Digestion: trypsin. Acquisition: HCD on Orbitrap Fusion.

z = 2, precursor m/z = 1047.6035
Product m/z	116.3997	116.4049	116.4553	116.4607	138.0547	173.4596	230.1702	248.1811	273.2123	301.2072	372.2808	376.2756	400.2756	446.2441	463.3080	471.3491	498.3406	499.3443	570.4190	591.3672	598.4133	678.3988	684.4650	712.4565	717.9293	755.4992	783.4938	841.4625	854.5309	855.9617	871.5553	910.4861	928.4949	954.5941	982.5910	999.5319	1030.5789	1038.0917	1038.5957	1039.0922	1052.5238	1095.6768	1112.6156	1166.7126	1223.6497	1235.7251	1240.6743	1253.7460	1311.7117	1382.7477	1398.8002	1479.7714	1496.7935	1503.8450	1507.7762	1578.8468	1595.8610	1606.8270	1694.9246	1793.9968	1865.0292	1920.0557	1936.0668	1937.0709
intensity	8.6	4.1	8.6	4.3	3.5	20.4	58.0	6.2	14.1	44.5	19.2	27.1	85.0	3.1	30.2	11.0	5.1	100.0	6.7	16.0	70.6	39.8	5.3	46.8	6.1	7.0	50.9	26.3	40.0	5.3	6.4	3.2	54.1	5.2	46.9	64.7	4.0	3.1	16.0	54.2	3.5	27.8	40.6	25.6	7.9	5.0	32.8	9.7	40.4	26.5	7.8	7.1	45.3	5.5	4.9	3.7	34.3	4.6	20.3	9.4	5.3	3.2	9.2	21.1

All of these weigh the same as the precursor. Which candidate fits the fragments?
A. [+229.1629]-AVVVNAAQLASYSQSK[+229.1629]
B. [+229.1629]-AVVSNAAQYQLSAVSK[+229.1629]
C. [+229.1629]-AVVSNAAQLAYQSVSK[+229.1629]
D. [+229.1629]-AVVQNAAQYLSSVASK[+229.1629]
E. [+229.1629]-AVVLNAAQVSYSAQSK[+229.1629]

A ([+229.1629]-AVVVNAAQLASYSQSK[+229.1629]).

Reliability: high
Explained peaks:
ion	m/z
whole tag	230.17
a1	273.21
b1	301.21
a2	372.28
y1	376.28
b2	400.28
y2	463.31
a3	471.35
b3	499.34
a4	570.42
y3	591.37
b4	598.41
y4	678.40
a5	684.47
b5	712.46
a6	755.50
b6	783.49
y5	841.46
b7	854.53
y6-H2O	910.49
y6	928.49
a8	954.59
b8	982.59
y7	999.53
precursor-H2O²⁺	1038.60
precursor-NH3²⁺	1039.09
b9	1095.68
y8	1112.62
b10	1166.71
y9-NH3	1223.65
b11-H2O	1235.73
y9	1240.67
b11	1253.75
y10	1311.71
y11	1382.75
b12-H2O	1398.80
y12-NH3	1479.77
y12	1496.79
b13	1503.85
y13-NH3	1578.85
y13	1595.86
y14	1694.92
y15	1794.00